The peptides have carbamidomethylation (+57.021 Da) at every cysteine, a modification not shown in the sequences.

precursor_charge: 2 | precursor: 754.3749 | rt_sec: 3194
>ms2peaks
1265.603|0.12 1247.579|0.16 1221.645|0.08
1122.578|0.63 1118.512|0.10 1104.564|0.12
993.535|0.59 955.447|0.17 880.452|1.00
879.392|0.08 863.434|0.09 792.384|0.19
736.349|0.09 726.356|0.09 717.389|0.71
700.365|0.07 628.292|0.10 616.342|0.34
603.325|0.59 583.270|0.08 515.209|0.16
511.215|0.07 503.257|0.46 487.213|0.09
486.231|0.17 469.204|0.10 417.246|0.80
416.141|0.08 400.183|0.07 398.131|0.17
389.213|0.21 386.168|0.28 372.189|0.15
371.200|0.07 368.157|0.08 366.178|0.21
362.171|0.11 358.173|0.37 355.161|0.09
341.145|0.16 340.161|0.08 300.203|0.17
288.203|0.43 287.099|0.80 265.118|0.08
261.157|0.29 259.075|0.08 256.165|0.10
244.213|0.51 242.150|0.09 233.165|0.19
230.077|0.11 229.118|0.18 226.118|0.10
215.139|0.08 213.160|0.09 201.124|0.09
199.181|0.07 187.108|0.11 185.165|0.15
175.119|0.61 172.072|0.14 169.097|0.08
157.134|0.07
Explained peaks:
261.157: y3
389.213: y4
503.257: y5
616.342: y6
717.389: y7
880.452: y8
993.535: y9
1122.578: y10
1221.645: y11
172.072: b3
287.099: b4
386.168: b5
515.209: b6
628.292: b7
1247.579: b12
187.108: y2-NH3
371.200: y4-H2O
372.189: y4-NH3
486.231: y5-NH3
700.365: y7-NH3
1104.564: y10-H2O
368.157: b5-H2O
358.173: a5
487.213: a6
201.124: int VE-CO
215.139: int TL
229.118: int VE
230.077: int GGD
265.118: int YT
Peptide: GGGDVELYTLNQGGK
Posterior probability: 99%
PTMs: none; Theoretical neutral mass: 1506.7314 Da; Explained intensity: 55%; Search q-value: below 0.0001; Protein: Protein kinase, putative (EHI_135190, C4M105); Species: Entamoeba histolytica; Order not shown by the fragments: G13-K15

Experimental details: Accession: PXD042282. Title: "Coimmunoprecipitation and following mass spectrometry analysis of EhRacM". Sample organism: Entamoeba histolytica HM-1:IMSS. The sample: strain: HM-1:IMSS; material: trophozoites; genotype: empty vector (pEhEx-HA mock); treatment: DSP crosslinking; medium: BIS medium; extract: anti-HA co-immunoprecipitation eluate. Proteins were digested with trypsin. Spectra were acquired on Orbitrap Fusion Lumos.